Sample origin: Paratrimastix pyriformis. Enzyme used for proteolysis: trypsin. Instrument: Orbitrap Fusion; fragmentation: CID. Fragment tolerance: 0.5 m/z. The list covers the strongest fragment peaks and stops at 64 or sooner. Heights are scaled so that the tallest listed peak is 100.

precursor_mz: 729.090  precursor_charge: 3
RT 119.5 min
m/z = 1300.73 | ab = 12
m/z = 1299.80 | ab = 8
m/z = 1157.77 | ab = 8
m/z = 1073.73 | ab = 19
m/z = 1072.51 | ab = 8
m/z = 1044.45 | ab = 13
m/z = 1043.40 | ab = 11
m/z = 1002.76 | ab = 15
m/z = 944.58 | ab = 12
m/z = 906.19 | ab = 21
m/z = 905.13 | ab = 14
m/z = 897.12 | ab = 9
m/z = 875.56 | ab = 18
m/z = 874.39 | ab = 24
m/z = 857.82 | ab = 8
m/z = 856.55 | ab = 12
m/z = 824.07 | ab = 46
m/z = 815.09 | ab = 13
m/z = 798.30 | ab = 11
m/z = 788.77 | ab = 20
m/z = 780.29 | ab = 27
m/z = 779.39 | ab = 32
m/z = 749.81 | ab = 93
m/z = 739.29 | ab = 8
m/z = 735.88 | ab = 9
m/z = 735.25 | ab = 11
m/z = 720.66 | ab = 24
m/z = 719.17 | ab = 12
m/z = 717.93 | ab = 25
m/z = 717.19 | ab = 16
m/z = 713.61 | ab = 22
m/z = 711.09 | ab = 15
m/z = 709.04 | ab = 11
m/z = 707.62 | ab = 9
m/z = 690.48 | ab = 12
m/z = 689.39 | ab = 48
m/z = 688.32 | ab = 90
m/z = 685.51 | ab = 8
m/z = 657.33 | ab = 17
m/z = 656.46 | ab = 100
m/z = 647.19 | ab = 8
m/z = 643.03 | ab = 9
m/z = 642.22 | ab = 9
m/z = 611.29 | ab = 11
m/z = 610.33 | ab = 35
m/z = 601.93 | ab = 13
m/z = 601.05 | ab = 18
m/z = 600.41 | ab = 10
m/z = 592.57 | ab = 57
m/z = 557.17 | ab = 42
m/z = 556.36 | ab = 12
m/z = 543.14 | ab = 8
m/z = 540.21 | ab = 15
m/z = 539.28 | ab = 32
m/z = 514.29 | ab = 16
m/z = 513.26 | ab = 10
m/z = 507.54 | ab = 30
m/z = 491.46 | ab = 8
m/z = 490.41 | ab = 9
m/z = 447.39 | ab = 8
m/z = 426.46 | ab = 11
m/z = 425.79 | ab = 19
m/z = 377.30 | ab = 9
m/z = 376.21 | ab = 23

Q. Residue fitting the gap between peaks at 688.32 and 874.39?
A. Measured gap 186.07 versus residue mass 186.08: a match to tryptophan (W).

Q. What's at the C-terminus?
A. Lysine [K].

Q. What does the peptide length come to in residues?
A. Its length is 15 residues.

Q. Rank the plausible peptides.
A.
1) (tmt)-GLTVLHYVAQWPTNK(tmt) (99%)

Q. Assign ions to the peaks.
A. 376.21 y1, 425.79 b6 2+, 490.41 y2, 507.54 b7 2+, 557.17 b8 2+, 592.57 b9 2+, 600.41 b4, 647.19 b10-H2O 2+, 656.46 b10 2+, 688.32 y4, 689.39 y4 isotope, 713.61 b5, 749.81 b11 2+, 798.30 b12 2+, 874.39 y5, 1073.73 y7

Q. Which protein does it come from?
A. Ankyrin (PAPYR_6699, A0ABQ8UEU3), residues 99 to 113.

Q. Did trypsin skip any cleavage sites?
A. No site was missed.

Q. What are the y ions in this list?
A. y1, y2, y4, y5 and y7.